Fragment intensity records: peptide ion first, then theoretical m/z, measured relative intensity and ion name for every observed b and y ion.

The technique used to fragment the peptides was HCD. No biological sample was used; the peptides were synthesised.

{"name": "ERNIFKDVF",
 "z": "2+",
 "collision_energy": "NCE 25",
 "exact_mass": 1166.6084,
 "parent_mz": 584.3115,
 "moz": [166.086, 265.155, 286.151, 380.182, 394.724, 400.194, 452.238, 501.772, 508.277, 513.278, 519.790, 655.345, 660.346, 788.441, 882.472, 903.468, 1002.537],
 "ab": [51, 80, 16, 17, 26, 11, 505, 1000, 59, 89, 74, 29, 225, 200, 8, 148, 18],
 "label": ["y1", "y2", "b2", "y3", "b6(2+)", "b3", "b7(2+)", "b8(2+)", "y4", "b4", "y8(2+)", "y5", "b5", "b6", "y7", "b7", "b8"]}

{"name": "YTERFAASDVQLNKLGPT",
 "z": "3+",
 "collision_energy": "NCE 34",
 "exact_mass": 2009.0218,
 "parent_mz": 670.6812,
 "moz": [120.066, 217.118, 265.118, 274.140, 349.169, 371.727, 384.687, 387.224, 420.206, 435.756, 463.722, 485.290, 515.319, 521.235, 550.262, 570.770, 629.362, 634.799, 691.341, 697.330, 742.446, 768.367, 812.410, 839.405, 868.952, 870.504, 897.463, 926.437, 1041.464, 1140.532, 1268.591, 1381.675, 1495.718],
 "ab": [13, 392, 86, 148, 6, 8, 30, 64, 49, 8, 16, 6, 165, 156, 75, 26, 335, 11, 9, 36, 239, 127, 16, 134, 31, 60, 37, 57, 1000, 140, 97, 15, 16],
 "label": ["y1", "y2", "b2", "y3", "b5(2+)", "y7(2+)", "b6(2+)", "y4", "b7(2+)", "y8(2+)", "b8(2+)", "y9(2+)", "y5", "b9(2+)", "b4", "b10(2+)", "y6", "b11(2+)", "b12(2+)", "b5", "y7", "b6", "b14(2+)", "b7", "b15(2+)", "y8", "b16(2+)", "b8", "b9", "b10", "b11", "b12", "b13"]}

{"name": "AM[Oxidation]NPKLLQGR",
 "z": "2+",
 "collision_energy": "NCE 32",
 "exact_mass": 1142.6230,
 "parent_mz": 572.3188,
 "moz": [175.119, 219.080, 232.140, 333.123, 357.735, 360.199, 406.261, 463.283, 473.283, 536.800, 586.367, 714.462, 811.515, 925.558],
 "ab": [184, 310, 70, 131, 92, 99, 385, 275, 205, 92, 399, 148, 1000, 415],
 "label": ["y1", "b2", "y2", "b3", "y6(2+)", "y3", "y7(2+)", "y8(2+)", "y4", "y9(2+)", "y5", "y6", "y7", "y8"]}

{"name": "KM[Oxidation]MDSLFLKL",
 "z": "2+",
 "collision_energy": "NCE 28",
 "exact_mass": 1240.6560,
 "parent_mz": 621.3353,
 "moz": [132.102, 260.197, 276.138, 361.664, 373.281, 407.178, 435.198, 491.740, 520.349, 522.205, 555.788, 557.288, 609.237, 633.433, 720.465, 722.321, 835.492, 869.390, 966.533, 982.474, 1110.569, 1113.568],
 "ab": [25, 677, 55, 8, 142, 26, 29, 12, 77, 100, 37, 19, 40, 14, 93, 253, 52, 547, 196, 1000, 21, 232],
 "label": ["y1", "y2", "b2", "b6(2+)", "y3", "b3", "b7(2+)", "b8(2+)", "y4", "b4", "b9(2+)", "y9(2+)", "b5", "y5", "y6", "b6", "y7", "b7", "y8", "b8", "b9", "y9"]}

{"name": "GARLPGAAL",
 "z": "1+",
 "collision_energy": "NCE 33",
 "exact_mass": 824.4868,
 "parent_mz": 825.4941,
 "moz": [129.066, 285.167, 398.251, 428.250, 541.334, 694.399],
 "ab": [122, 698, 435, 1000, 239, 181],
 "label": ["b2", "b3", "b4", "y5", "y6", "b8"]}

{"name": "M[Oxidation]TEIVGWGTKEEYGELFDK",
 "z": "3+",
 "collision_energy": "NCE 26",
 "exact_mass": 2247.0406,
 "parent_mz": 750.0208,
 "moz": [147.113, 249.090, 262.140, 326.171, 378.133, 409.208, 436.213, 491.217, 522.292, 590.285, 624.800, 629.304, 647.307, 651.335, 679.827, 689.321, 708.338, 708.356, 801.378, 829.888, 833.386, 863.885, 871.420, 879.423, 890.408, 935.965, 1000.486, 1051.010, 1129.505, 1257.600, 1358.647, 1415.669, 1658.770],
 "ab": [90, 490, 115, 37, 226, 99, 21, 172, 77, 47, 13, 56, 16, 18, 48, 23, 360, 360, 189, 1000, 28, 18, 167, 891, 11, 623, 758, 224, 152, 31, 26, 60, 27],
 "label": ["y1", "b2", "y2", "y5(2+)", "b3", "y3", "y7(2+)", "b4", "y4", "b5", "b11(2+)", "y10(2+)", "b6", "y5", "y11(2+)", "b12(2+)", "y12(2+)", "y6", "y13(2+)", "y14(2+)", "b7", "b15(2+)", "y7", "y15(2+)", "b8", "y16(2+)", "y17(2+)", "y18(2+)", "y9", "y10", "y11", "y12", "y14"]}

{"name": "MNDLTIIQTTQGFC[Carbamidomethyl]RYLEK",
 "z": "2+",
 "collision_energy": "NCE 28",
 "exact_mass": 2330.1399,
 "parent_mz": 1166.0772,
 "moz": [276.155, 361.118, 575.249, 688.333, 929.476, 929.480, 986.022, 1015.503, 1072.524, 1301.631, 1402.678, 1530.737, 1643.821],
 "ab": [283, 881, 807, 661, 597, 597, 1000, 282, 989, 236, 704, 864, 263],
 "label": ["y2", "b3", "b5", "b6", "b8", "y15(2+)", "y16(2+)", "y7", "y8", "y10", "y11", "y12", "y13"]}

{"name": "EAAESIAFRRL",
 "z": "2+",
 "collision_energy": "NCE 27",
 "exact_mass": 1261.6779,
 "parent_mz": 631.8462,
 "moz": [201.087, 272.124, 288.203, 431.767, 488.199, 531.806, 566.299, 567.325, 862.526, 975.489],
 "ab": [239, 82, 154, 951, 58, 56, 691, 1000, 78, 100],
 "label": ["b2", "b3", "y2", "y7(2+)", "b5", "y9(2+)", "b10(2+)", "y10(2+)", "y7", "b9"]}

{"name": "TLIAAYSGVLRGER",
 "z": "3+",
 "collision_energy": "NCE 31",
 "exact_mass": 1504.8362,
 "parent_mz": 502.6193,
 "moz": [175.119, 215.139, 328.223, 361.183, 393.733, 399.260, 437.249, 470.297, 518.780, 554.299, 589.817, 630.368, 646.359, 702.902, 777.414, 873.490, 876.483, 1036.553],
 "ab": [45, 234, 30, 10, 8, 7, 30, 3, 104, 294, 800, 5, 1000, 23, 8, 5, 2, 3],
 "label": ["y1", "b2", "b3", "y3", "y7(2+)", "b4", "y8(2+)", "b5", "y9(2+)", "y10(2+)", "y11(2+)", "y5", "y12(2+)", "y13(2+)", "b8", "y8", "b9", "y9"]}

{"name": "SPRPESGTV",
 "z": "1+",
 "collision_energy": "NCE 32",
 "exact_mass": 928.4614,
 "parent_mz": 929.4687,
 "moz": [341.193, 567.289, 589.283, 654.321, 745.384, 812.390, 842.437],
 "ab": [1000, 644, 937, 129, 547, 185, 136],
 "label": ["b3", "b5", "y6", "b6", "y7", "b8", "y8"]}

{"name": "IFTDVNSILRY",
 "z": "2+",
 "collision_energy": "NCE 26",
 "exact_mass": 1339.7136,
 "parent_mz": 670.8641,
 "moz": [182.081, 261.160, 338.182, 362.207, 432.751, 451.266, 477.234, 540.788, 564.350, 576.303, 580.327, 614.322, 651.382, 690.346, 765.425, 777.378, 864.494, 890.462, 979.521, 1003.546, 1080.568, 1159.647, 1227.637],
 "ab": [17, 460, 116, 83, 5, 110, 82, 74, 62, 66, 98, 97, 131, 26, 396, 16, 154, 17, 249, 12, 1000, 6, 139],
 "label": ["y1", "b2", "y2", "b3", "y7(2+)", "y3", "b4", "y9(2+)", "y4", "b5", "b10(2+)", "y10(2+)", "y5", "b6", "y6", "b7", "y7", "b8", "y8", "b9", "y9", "b10", "y10"]}

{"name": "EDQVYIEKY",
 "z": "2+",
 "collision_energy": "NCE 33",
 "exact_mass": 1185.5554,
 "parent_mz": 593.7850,
 "moz": [182.081, 245.077, 310.176, 358.187, 373.135, 439.219, 472.204, 552.303, 635.267, 715.366, 748.351, 814.435, 942.493, 1057.520],
 "ab": [184, 121, 1000, 29, 512, 614, 135, 515, 68, 975, 33, 239, 65, 40],
 "label": ["y1", "b2", "y2", "y5(2+)", "b3", "y3", "b4", "y4", "b5", "y5", "b6", "y6", "y7", "y8"]}